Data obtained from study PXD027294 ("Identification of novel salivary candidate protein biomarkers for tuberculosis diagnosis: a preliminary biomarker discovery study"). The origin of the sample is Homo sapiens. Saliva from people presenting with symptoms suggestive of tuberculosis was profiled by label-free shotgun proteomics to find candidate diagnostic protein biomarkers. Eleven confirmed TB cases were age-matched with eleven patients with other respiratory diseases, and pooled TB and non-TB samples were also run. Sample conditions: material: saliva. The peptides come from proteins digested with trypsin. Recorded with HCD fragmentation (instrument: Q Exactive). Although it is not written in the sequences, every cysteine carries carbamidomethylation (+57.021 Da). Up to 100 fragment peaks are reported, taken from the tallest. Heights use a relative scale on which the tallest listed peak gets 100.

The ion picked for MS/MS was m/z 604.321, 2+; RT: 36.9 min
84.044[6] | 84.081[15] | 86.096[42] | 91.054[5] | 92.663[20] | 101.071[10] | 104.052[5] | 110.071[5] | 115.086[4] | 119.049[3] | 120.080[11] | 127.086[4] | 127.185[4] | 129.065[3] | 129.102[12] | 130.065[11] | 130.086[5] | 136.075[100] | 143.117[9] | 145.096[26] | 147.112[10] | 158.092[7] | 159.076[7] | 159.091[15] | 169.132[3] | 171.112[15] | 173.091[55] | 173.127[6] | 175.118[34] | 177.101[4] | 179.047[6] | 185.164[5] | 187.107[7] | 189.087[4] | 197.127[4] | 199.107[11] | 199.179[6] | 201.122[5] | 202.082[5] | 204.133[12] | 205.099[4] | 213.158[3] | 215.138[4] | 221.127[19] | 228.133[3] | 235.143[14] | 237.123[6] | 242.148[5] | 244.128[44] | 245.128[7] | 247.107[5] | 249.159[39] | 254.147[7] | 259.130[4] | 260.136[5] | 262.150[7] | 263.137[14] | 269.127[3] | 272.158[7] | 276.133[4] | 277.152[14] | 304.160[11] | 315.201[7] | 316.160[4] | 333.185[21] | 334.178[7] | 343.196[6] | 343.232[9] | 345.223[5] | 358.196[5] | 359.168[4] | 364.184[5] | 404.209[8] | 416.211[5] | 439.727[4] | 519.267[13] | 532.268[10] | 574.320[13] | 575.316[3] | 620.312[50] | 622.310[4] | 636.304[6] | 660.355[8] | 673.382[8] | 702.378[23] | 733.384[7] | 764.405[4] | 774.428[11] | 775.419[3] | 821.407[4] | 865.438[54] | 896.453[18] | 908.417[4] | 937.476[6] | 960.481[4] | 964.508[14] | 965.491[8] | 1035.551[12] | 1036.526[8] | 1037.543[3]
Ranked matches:
1) TAAVYVAVEER: 99%
PTMs: none | Molecular formula: C53H86N14O18 | Monoisotopic mass: 1206.6245 Da | Matched intensity: 36% | Cleavages seen: 7 of 10 | From protein: Polymeric immunoglobulin receptor (PIGR, P01833) | Measured neutral mass: 1206.627 Da | Specificity: one end was not made by the enzyme | Order not fixed by the main ion series: T1-A2, V6-A7, V8-E9
Explained peaks: 84.044 -> E-H2O immonium | 136.075 -> Y immonium | 145.096 -> a2 | 158.092 -> y1-NH3 | 173.091 -> b2 | 175.118 -> y1 | 242.148 -> AAV internal | 244.128 -> b3 | 304.160 -> y2 | 315.201 -> a4 | 343.196 -> b4 | 532.268 -> y4 | 702.378 -> y6 | 865.438 -> y7 | 964.508 -> y8 | 1035.551 -> y9